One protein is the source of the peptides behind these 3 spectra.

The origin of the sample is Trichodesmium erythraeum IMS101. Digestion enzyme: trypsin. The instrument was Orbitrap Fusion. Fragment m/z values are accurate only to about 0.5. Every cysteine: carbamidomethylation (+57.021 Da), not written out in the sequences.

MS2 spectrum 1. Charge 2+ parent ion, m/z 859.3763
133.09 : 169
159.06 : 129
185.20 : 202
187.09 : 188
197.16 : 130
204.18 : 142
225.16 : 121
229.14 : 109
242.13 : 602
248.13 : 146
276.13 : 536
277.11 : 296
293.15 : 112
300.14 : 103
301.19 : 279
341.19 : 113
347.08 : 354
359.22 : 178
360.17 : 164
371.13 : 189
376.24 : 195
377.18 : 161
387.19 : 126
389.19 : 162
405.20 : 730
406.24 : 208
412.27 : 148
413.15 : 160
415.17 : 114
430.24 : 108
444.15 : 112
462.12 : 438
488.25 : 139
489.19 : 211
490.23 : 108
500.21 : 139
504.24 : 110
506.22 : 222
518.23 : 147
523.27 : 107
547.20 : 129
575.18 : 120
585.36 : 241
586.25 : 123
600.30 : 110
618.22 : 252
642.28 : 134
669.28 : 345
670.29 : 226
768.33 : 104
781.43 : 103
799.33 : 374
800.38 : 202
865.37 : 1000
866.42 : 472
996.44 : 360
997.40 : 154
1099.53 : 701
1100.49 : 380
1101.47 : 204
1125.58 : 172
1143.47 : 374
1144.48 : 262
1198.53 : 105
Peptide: DACDIFMPVYEETK
Probability: 99%
Peak annotations:
133.09 : 169 none
159.06 : 129 a2
185.20 : 202 none
187.09 : 188 b2
197.16 : 130 none
204.18 : 142 none
225.16 : 121 none
229.14 : 109 none
242.13 : 602 none
248.13 : 146 y2
276.13 : 536 none
277.11 : 296 none
293.15 : 112 none
300.14 : 103 none
301.19 : 279 none
341.19 : 113 none
347.08 : 354 b3
359.22 : 178 none
360.17 : 164 none
371.13 : 189 none
376.24 : 195 none
377.18 : 161 y3
387.19 : 126 none
389.19 : 162 none
405.20 : 730 none
406.24 : 208 none
412.27 : 148 none
413.15 : 160 none
415.17 : 114 none
430.24 : 108 none
444.15 : 112 b4-H2O
462.12 : 438 b4
488.25 : 139 y4-H2O
489.19 : 211 y4-NH3
490.23 : 108 none
500.21 : 139 none
504.24 : 110 none
506.22 : 222 y4
518.23 : 147 none
523.27 : 107 none
547.20 : 129 a5
575.18 : 120 b5
585.36 : 241 none
586.25 : 123 none
600.30 : 110 none
618.22 : 252 none
642.28 : 134 none
669.28 : 345 y5
670.29 : 226 none
768.33 : 104 y6
781.43 : 103 none
799.33 : 374 none
800.38 : 202 none
865.37 : 1000 y7
866.42 : 472 y7 iso1
996.44 : 360 y8
997.40 : 154 y8 iso1
1099.53 : 701 none
1100.49 : 380 none
1101.47 : 204 none
1125.58 : 172 none
1143.47 : 374 y9
1144.48 : 262 y9 iso1
1198.53 : 105 none

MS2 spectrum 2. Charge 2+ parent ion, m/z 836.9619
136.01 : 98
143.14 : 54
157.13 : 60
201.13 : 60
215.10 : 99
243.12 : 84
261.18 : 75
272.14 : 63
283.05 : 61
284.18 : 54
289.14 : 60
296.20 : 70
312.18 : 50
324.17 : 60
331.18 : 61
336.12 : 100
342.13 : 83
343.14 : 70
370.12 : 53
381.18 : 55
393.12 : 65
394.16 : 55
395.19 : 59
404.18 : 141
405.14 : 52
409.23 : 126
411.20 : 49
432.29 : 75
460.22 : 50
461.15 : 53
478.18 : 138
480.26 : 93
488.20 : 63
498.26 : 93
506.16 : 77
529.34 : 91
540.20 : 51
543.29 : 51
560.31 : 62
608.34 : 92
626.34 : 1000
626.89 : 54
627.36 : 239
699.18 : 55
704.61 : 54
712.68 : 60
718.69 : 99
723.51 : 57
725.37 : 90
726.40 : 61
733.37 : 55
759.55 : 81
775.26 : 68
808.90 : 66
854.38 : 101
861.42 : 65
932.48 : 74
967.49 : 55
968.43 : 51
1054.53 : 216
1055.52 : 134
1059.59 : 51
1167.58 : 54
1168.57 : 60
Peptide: GLDGYISIEVPPTIAK
Probability: 99%
Peak annotations:
136.01 : 98 Imm-Y
143.14 : 54 a2
157.13 : 60 none
201.13 : 60 y2-NH3
215.10 : 99 none
243.12 : 84 none
261.18 : 75 none
272.14 : 63 none
283.05 : 61 none
284.18 : 54 none
289.14 : 60 none
296.20 : 70 none
312.18 : 50 none
324.17 : 60 none
331.18 : 61 y3
336.12 : 100 none
342.13 : 83 none
343.14 : 70 b4
370.12 : 53 none
381.18 : 55 none
393.12 : 65 none
394.16 : 55 none
395.19 : 59 none
404.18 : 141 none
405.14 : 52 none
409.23 : 126 none
411.20 : 49 none
432.29 : 75 y4
460.22 : 50 none
461.15 : 53 none
478.18 : 138 a5
480.26 : 93 none
488.20 : 63 b5-H2O
498.26 : 93 none
506.16 : 77 b5
529.34 : 91 y5
540.20 : 51 none
543.29 : 51 none
560.31 : 62 none
608.34 : 92 y6-H2O
626.34 : 1000 y6
626.89 : 54 none
627.36 : 239 none
699.18 : 55 none
704.61 : 54 none
712.68 : 60 none
718.69 : 99 none
723.51 : 57 none
725.37 : 90 y7
726.40 : 61 none
733.37 : 55 none
759.55 : 81 none
775.26 : 68 none
808.90 : 66 none
854.38 : 101 y8
861.42 : 65 none
932.48 : 74 none
967.49 : 55 y9
968.43 : 51 none
1054.53 : 216 y10
1055.52 : 134 y10 iso1
1059.59 : 51 none
1167.58 : 54 y11
1168.57 : 60 none

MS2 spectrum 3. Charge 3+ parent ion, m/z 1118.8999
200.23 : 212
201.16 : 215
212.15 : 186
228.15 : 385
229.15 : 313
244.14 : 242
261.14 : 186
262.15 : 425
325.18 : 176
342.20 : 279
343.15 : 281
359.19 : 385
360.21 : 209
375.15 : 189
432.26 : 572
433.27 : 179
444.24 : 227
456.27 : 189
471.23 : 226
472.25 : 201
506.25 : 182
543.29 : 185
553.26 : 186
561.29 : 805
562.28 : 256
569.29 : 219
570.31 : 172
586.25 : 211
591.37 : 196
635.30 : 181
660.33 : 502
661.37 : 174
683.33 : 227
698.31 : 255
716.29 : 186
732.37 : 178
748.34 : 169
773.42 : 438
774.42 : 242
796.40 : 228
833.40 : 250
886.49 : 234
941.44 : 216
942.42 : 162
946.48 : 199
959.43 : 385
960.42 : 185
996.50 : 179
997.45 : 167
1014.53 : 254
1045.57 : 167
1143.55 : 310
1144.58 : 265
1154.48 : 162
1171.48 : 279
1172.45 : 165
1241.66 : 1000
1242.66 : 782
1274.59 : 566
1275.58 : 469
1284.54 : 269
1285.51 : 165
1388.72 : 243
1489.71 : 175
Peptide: EVMENLKDPDININIDQVMEQLLVEGIDK
Probability: 99%
Peak annotations:
200.23 : 212 none
201.16 : 215 a2
212.15 : 186 none
228.15 : 385 none
229.15 : 313 none
244.14 : 242 y2-H2O
261.14 : 186 none
262.15 : 425 y2
325.18 : 176 none
342.20 : 279 b3-H2O
343.15 : 281 none
359.19 : 385 none
360.21 : 209 none
375.15 : 189 y3
432.26 : 572 y4
433.27 : 179 y4 iso1
444.24 : 227 none
456.27 : 189 none
471.23 : 226 b4-H2O or b8-H2O++
472.25 : 201 none
506.25 : 182 none
543.29 : 185 y5-H2O
553.26 : 186 none
561.29 : 805 y5
562.28 : 256 y5 iso1
569.29 : 219 none
570.31 : 172 none
586.25 : 211 b10++ or b5-NH3
591.37 : 196 none
635.30 : 181 none
660.33 : 502 y6
661.37 : 174 y6 iso1
683.33 : 227 none
698.31 : 255 b6-H2O
716.29 : 186 b6
732.37 : 178 none
748.34 : 169 none
773.42 : 438 y7
774.42 : 242 y7 iso1
796.40 : 228 none
833.40 : 250 none
886.49 : 234 y8
941.44 : 216 b8-H2O
942.42 : 162 none
946.48 : 199 none
959.43 : 385 b8
960.42 : 185 b8 iso1
996.50 : 179 y9-H2O
997.45 : 167 none
1014.53 : 254 y9
1045.57 : 167 none
1143.55 : 310 y10
1144.58 : 265 y10 iso1
1154.48 : 162 b10-NH3
1171.48 : 279 b10
1172.45 : 165 b10 iso1
1241.66 : 1000 none
1242.66 : 782 none
1274.59 : 566 y11
1275.58 : 469 y11 iso1
1284.54 : 269 b11
1285.51 : 165 b11 iso1
1388.72 : 243 b24-H2O++
1489.71 : 175 none

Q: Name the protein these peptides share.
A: Transaldolase (tal, Q118F4).

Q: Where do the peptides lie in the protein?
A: DACDIFMPVYEETK (88-101), GLDGYISIEVPPTIAK (102-117), EVMENLKDPDININIDQVMEQLLVEGIDK (330-358).

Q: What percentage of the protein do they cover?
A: They cover 16% of the protein, 59 of its 380 residues.